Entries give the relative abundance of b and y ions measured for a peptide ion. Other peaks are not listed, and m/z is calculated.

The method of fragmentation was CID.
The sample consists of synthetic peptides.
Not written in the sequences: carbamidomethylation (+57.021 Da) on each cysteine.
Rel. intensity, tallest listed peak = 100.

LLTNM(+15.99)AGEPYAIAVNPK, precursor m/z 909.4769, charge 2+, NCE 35
972.5513 (100) "y9"; 1158.6154 (37) "y11"; 528.3140 (25) "y5";
1229.6525 (22) "y12"; 796.3929 (17) "y15^2"; 846.4026 (14) "b8";
1290.6399 (13) "b12"; 1101.5939 (11) "y10"; 358.2085 (9) "y3";
712.4352 (8) "y7"; 641.3981 (8) "y6"; 1460.7454 (8) "b14";
1574.7883 (6) "b15"; 1376.6879 (6) "y13"; 1177.5558 (4) "b11";
660.3385 (4) "b6"; 745.8690 (4) "y14^2"; 457.2769 (3) "y4";
589.3014 (3) "b5"; 1106.5187 (3) "b10"; 1361.6770 (3) "b13";
688.8476 (2) "y13^2"; 615.3299 (2) "y12^2"; 852.9349 (2) "y16^2";
717.3600 (2) "b7"; 1490.7308 (2) "y14"; 875.4985 (1) "y8";
442.2660 (1) "b4"; 1591.7784 (1) "y15"; 328.2231 (1) "b3";
438.2529 (1) "y8^2"; 551.3006 (1) "y10^2"; 943.4553 (1) "b9";
1671.8411 (1) "b16"; 1704.8625 (1) "y16"

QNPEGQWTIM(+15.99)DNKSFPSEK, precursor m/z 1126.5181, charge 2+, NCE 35
936.4785 (100) "y8"; 1005.4673 (100) "y17^2"; 460.2402 (55) "y4";
1062.4888 (52) "y18^2"; 1198.5409 (37) "y10"; 823.3674 (31) "b14^2";
1051.5055 (28) "y9"; 694.3406 (26) "y6"; 1412.6726 (24) "y12";
1311.6249 (21) "y11"; 892.4196 (20) "y15^2"; 1598.7520 (20) "y13";
1316.5576 (19) "b11"; 607.3086 (16) "y5"; 822.4356 (11) "y7";
799.8796 (10) "y13^2"; 1792.7959 (10) "b15"; 1054.4952 (9) "b9";
1783.8319 (9) "y15"; 863.9089 (9) "y14^2"; 945.4280 (8) "b16^2";
988.9440 (8) "b17^2"; 941.4112 (7) "b8"; 526.2256 (6) "b5";
526.2563 (6) "y9^2"; 840.3635 (5) "b7"; 706.8400 (3) "y12^2";
654.2842 (3) "b6"; 1201.5306 (3) "b10"; 1558.6954 (2) "b13";
599.7740 (2) "y10^2"; 1430.6005 (2) "b12"; 1726.8105 (1) "y14";
1645.7275 (1) "b14"; 469.2041 (1) "b4"; 363.1874 (1) "y3";
779.8514 (1) "b13^2"; 656.3161 (1) "y11^2"; 1889.8486 (1) "b16";
896.9016 (1) "b15^2"

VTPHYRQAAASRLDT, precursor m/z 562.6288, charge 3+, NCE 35
743.3815 (100) "y13^2"; 548.2883 (27) "b10^2"; 694.8551 (21) "y12^2";
626.3256 (21) "y11^2"; 662.3468 (10) "y6"; 733.3839 (8) "y7";
477.2512 (6) "b8^2"; 512.7698 (6) "b9^2"; 201.1234 (4) "b2";
591.3097 (4) "y5"; 235.0925 (4) "y2"; 544.7940 (3) "y10^2";
504.2776 (3) "y4"; 793.9053 (3) "y14^2"; 804.4210 (3) "y8";
783.9104 (2) "b14^2"; 441.7327 (2) "b7^2"; 377.7034 (1) "b6^2";
932.4796 (1) "y9"; 435.2350 (1) "b4"; 726.3969 (1) "b13^2";
669.8549 (1) "b12^2"; 598.2984 (1) "b5"; 754.3995 (1) "b6";
331.6770 (1) "y6^2"; 367.1956 (1) "y7^2"; 348.1765 (1) "y3";
466.7434 (1) "y9^2"; 953.4952 (1) "b8"; 402.7141 (1) "y8^2";
298.1761 (1) "b3"; 882.4581 (1) "b7"; 1024.5323 (1) "b9";
296.1585 (1) "y5^2"

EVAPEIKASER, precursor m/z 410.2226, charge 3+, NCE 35
500.7747 (100) "y9^2"; 352.2085 (16) "y6^2"; 391.1936 (5) "y3";
526.2507 (2) "b5"; 703.4097 (1) "y6"; 590.3256 (1) "y5";
550.3090 (1) "y10^2"; 397.2082 (1) "b4"; 639.3348 (1) "b6";
419.7371 (1) "b8^2"; 832.4523 (1) "y7"; 767.4298 (1) "b7";
152.5844 (1) "y2^2"; 929.5051 (1) "y8"; 838.4669 (1) "b8"

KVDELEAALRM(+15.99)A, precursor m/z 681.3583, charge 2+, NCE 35
777.3923 (100) "y7"; 648.3497 (86) "y6"; 636.8345 (85) "b11^2";
1134.5459 (83) "y10"; 563.3168 (80) "b10^2"; 890.4764 (65) "y8";
1019.5190 (58) "y9"; 577.3126 (47) "y5"; 714.3668 (45) "b6";
1233.6144 (45) "y11"; 585.3243 (37) "b5"; 506.2755 (36) "y4";
969.5251 (34) "b9"; 393.1915 (30) "y3"; 393.2056 (30) "b7^2";
343.1976 (29) "b3"; 856.4411 (28) "b8"; 1125.6262 (27) "b10";
785.4039 (23) "b7"; 472.2402 (12) "b4"; 237.0903 (7) "y2";
228.1707 (5) "b2"; 617.3108 (4) "y11^2"; 485.2662 (1) "b9^2";
389.1998 (1) "y7^2"

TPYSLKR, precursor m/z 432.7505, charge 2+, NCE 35
382.2267 (100) "y6^2"; 333.7003 (66) "y5^2"; 666.3933 (41) "y5";
503.3300 (31) "y4"; 416.2980 (18) "y3"; 175.1190 (13) "y1";
303.2139 (11) "y2"; 199.1077 (8) "b2"; 362.1711 (8) "b3";
690.3821 (7) "b6"; 562.2871 (4) "b5"; 763.4461 (3) "y6";
449.2031 (2) "b4"; 252.1686 (1) "y4^2"

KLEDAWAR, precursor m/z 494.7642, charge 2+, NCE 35
486.2558 (100) "b4"; 860.4261 (56) "y7"; 747.3420 (56) "y6";
503.2725 (26) "y4"; 618.2994 (20) "y5"; 432.2354 (6) "y3";
242.1863 (4) "b2"; 371.2289 (4) "b3"; 814.4094 (3) "b7";
175.1190 (3) "y1"; 557.2930 (2) "b5"; 246.1561 (2) "y2";
430.7167 (2) "y7^2"; 743.3723 (1) "b6"; 372.1898 (1) "b6^2";
407.7083 (1) "b7^2"; 374.1747 (1) "y6^2"; 252.1399 (1) "y4^2";
279.1501 (1) "b5^2"

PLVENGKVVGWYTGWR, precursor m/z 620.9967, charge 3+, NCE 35
825.9230 (100) "y14^2"; 776.3888 (25) "y13^2"; 925.4315 (20) "y7";
682.3307 (19) "y5"; 519.2674 (14) "y4"; 882.4650 (13) "y15^2";
590.3297 (9) "b11^2"; 711.8675 (9) "y12^2"; 1024.4999 (8) "y8";
211.1441 (8) "b2"; 868.4100 (8) "y6"; 738.4145 (7) "b7";
468.7793 (7) "b9^2"; 419.2451 (7) "b8^2"; 837.4828 (6) "b8";
610.3195 (6) "b6"; 671.8613 (6) "b12^2"; 418.2197 (5) "y3";
310.2125 (4) "b3"; 439.2551 (4) "b4"; 553.2980 (4) "b5";
654.8460 (3) "y11^2"; 1123.5684 (3) "y9"; 936.5513 (3) "b9";
722.3852 (3) "b13^2"; 843.9355 (3) "b15^2"; 497.2900 (3) "b10^2";
562.2878 (2) "y9^2"; 361.1983 (2) "y2"; 512.7536 (2) "y8^2";
463.2194 (2) "y7^2"; 993.5728 (2) "b10"; 434.7086 (1) "y6^2";
341.6690 (1) "y5^2"; 750.8959 (1) "b14^2"; 626.3353 (1) "y10^2";
1179.6521 (1) "b11"; 260.1373 (1) "y4^2"; 175.1190 (1) "y1";
1251.6633 (1) "y10"; 1308.6848 (1) "y11"; 181.1028 (1) "y2^2"

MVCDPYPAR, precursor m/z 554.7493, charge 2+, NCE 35
603.2265 (100) "b5"; 603.3250 (100) "y5"; 878.3825 (92) "y7";
439.6949 (59) "y7^2"; 506.1738 (47) "b4"; 506.2722 (47) "y4";
718.3519 (42) "y6"; 391.1468 (23) "b3"; 343.2088 (20) "y3";
231.1162 (19) "b2"; 766.2899 (14) "b6"; 489.2291 (8) "y8^2";
977.4509 (5) "y8"; 934.3798 (3) "b8"; 175.1190 (2) "y1";
302.1661 (1) "y5^2"; 246.1561 (1) "y2"; 863.3427 (1) "b7";
359.6796 (1) "y6^2"; 253.6397 (1) "y4^2"

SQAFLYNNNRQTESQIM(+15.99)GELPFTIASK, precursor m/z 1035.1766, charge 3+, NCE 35
763.4349 (100) "y7"; 948.4746 (69) "y17^2"; 1209.6184 (69) "y11";
1062.5830 (59) "y10"; 1021.4734 (44) "b17^2"; 876.5189 (43) "y8";
891.4137 (33) "b15^2"; 1322.7024 (24) "y12"; 1336.6393 (22) "b11";
1140.5681 (16) "y20^2"; 1005.5615 (16) "y9"; 1566.7295 (14) "b13";
1437.6870 (11) "b12"; 519.3137 (10) "y5"; 1537.7931 (8) "y14";
1208.5807 (7) "b10"; 305.1819 (7) "y3"; 710.3508 (6) "b6";
1026.5251 (5) "y18^2"; 547.2875 (5) "b5"; 884.4453 (5) "y16^2";
1083.5466 (5) "y19^2"; 1653.7616 (5) "b14"; 1894.9042 (4) "b16";
418.2660 (4) "y4"; 1781.8202 (4) "b15"; 1450.7610 (3) "y13";
833.9214 (3) "y15^2"; 824.3937 (3) "b7"; 666.3821 (2) "y6";
1479.2085 (2) "b26^2"; 1895.9419 (2) "y17"; 434.2034 (2) "b4";
1052.4796 (2) "b9"; 725.8842 (2) "y13^2"; 531.7951 (1) "y10^2";
1767.8833 (1) "y16"; 1666.8357 (1) "y15"; 333.6947 (1) "y6^2";
503.2844 (1) "y9^2"; 382.2211 (1) "y7^2"; 668.8233 (1) "b11^2";
287.1350 (1) "b3"

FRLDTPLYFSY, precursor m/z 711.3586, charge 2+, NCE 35
620.8217 (100) "b10^2"; 1006.5356 (73) "b8"; 1153.6040 (52) "b9";
577.3057 (44) "b9^2"; 843.4723 (30) "b7"; 633.3355 (30) "b5";
269.1132 (29) "y2"; 789.3818 (25) "y6"; 416.1816 (25) "y3";
579.2449 (14) "y4"; 503.7715 (13) "b8^2"; 1240.6361 (7) "b10";
532.2878 (6) "b4"; 417.2609 (6) "b3"; 890.4294 (5) "y7";
1118.5404 (2) "y9"; 304.1768 (2) "b2"; 692.3290 (1) "y5";
1005.4564 (1) "y8"; 730.3882 (1) "b6"; 637.8244 (1) "y10^2";
1274.6416 (1) "y10"; 365.6978 (1) "b6^2"; 422.2398 (1) "b7^2"

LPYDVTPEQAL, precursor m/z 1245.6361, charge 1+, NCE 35
557.2930 (100) "y5"; 1114.5415 (86) "b10"; 689.3505 (60) "b6";
658.3406 (49) "y6"; 1043.5044 (43) "b9"; 915.4458 (26) "b8";
1132.5521 (24) "y10"; 588.3028 (9) "b5"; 489.2344 (9) "b4";
1035.4993 (7) "y9"; 872.4360 (4) "y8"; 757.4091 (4) "y7";
786.4033 (1) "b7"; 460.2402 (1) "y4"; 374.2074 (1) "b3"

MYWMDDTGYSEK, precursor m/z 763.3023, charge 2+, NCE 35
1231.4935 (100) "y10"; 914.3738 (86) "y8"; 1045.4143 (83) "y9";
616.2504 (80) "y10^2"; 481.1904 (53) "b3"; 799.3469 (27) "y7";
697.7821 (24) "y11^2"; 583.2722 (24) "y5"; 295.1111 (24) "b2";
363.1874 (20) "y3"; 684.3199 (18) "y6"; 727.2578 (16) "b5";
1163.4172 (15) "b9"; 612.2309 (11) "b4"; 526.2507 (9) "y4";
943.3325 (8) "b7"; 842.2848 (7) "b6"; 1394.5569 (6) "y11";
1000.3539 (5) "b8"; 1379.4918 (3) "b11"; 1250.4492 (2) "b10";
276.1554 (2) "y2"; 400.1771 (1) "y7^2"; 523.2108 (1) "y9^2"